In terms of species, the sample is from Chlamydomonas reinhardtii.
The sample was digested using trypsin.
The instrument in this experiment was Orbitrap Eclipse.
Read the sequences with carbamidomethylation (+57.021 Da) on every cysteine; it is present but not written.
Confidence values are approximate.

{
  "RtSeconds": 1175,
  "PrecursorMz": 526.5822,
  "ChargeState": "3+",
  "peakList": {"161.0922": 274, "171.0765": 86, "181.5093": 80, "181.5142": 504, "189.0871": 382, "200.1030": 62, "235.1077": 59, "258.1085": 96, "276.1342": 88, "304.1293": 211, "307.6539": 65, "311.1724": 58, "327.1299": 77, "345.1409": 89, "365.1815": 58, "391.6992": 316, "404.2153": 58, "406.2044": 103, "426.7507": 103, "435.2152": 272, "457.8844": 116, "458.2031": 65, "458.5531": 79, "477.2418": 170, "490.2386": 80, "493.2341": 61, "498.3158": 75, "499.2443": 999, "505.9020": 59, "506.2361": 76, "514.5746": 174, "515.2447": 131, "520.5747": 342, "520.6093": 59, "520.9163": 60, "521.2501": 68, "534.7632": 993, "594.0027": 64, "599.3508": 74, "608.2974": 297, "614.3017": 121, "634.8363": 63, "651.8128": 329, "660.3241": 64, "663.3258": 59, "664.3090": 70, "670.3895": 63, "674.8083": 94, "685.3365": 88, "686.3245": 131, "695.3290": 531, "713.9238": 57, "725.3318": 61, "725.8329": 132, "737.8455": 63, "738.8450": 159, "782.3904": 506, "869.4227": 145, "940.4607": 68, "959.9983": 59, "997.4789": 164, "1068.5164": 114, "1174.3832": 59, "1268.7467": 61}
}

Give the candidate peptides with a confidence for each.
1) TSSSFAGASPAHASGSR - very strong

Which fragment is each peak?
y4 406.2044, y5 +A 477.2418, y6 +H 614.3017, y6(2+) 307.6539, y7 +A 685.3365, y8 +P 782.3904, y8(2+) 391.6992, y9 +S 869.4227, y9(2+) 435.2152, y10 +A 940.4607, y11 +G 997.4789, y11(2+) 499.2443, y12 +A 1068.5164, y12(2+) 534.7632, y13(2+) +F 608.2974, y14(2+) +S 651.8128, y15(2+) +S 695.3290, y16(2+) +S 738.8450, b2 +TS 189.0871, y11-H2O(2+) 490.2386, y15-H2O(2+) 686.3245, b2-H2O 171.0765, b3-H2O 258.1085, b4-H2O 345.1409, a2 161.0922, parent-H2O(3+) 520.5747, int(AGA) 200.1030, int(SF) 235.1077, int(FAG) 276.1342, int(PAHASG) 521.2501

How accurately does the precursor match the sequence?
+1.1 ppm, based on a calculated m/z of 526.5816.

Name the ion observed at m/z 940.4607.
mz=940.4607; ion=y10; description=the last 10 residues (ASPAHASGSR), charge 1+